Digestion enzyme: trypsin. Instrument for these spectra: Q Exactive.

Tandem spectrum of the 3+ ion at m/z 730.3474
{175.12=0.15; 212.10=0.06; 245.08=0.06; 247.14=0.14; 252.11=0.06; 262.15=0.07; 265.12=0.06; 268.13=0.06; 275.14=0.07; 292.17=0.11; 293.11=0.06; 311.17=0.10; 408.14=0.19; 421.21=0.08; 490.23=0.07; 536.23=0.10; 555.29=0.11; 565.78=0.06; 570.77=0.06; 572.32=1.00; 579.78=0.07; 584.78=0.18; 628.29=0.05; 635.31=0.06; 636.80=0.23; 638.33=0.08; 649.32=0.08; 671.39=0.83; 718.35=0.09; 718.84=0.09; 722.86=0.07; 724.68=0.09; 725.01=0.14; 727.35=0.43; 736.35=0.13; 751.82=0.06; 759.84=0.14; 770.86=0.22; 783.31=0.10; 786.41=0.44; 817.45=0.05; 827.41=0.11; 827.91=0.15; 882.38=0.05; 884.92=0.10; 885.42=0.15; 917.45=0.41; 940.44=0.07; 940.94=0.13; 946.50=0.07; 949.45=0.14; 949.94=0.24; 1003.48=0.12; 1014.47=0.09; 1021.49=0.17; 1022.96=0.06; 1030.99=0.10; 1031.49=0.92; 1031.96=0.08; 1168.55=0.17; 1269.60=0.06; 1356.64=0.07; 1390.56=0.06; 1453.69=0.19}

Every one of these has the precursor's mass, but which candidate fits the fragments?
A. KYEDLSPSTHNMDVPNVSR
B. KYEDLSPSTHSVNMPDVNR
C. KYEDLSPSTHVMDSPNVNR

A, that is, KYEDLSPSTHNMDVPNVSR. b and y ions matched: 28 for A, 21 for B and 21 for C.

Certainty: high
Peak labels: y1 = 175.12, PN internal = 212.10, ED internal = 245.08, HN internal = 252.11, y2 = 262.15, YE-CO internal = 265.12, b2-NH3 = 275.14, b2 = 292.17, YE internal = 293.11, VPN internal = 311.17, YED internal = 408.14, b3 = 421.21, b4 = 536.23, y5-NH3 = 555.29, b10-H2O(2+) = 570.77, y5 = 572.32, b10(2+) = 579.78, y10(2+) = 584.78, b11-NH3(2+) = 628.29, y11(2+) = 635.31, b11(2+) = 636.80, b5 = 649.32, y6 = 671.39, b6-H2O = 718.35, y13-NH3(2+) = 718.84, precursor-NH3(3+) = 724.68, precursor-NH3(3+) 13C = 725.01, y13(2+) = 727.35, b6 = 736.35, b13(2+) = 759.84, y14(2+) = 770.86, y7 = 786.41, y15(2+) = 827.41, y16(2+) = 884.92, y16(2+) 13C = 885.42, y8 = 917.45, y17-H2O(2+) = 940.44, y17-NH3(2+) = 940.94, y17(2+) = 949.45, y17(2+) 13C = 949.94, b9-H2O = 1003.48, y9-NH3 = 1014.47, b9 = 1021.49, y18(2+) = 1030.99, y9 = 1031.49, y10 = 1168.55, y11 = 1269.60, y12 = 1356.64, y13 = 1453.69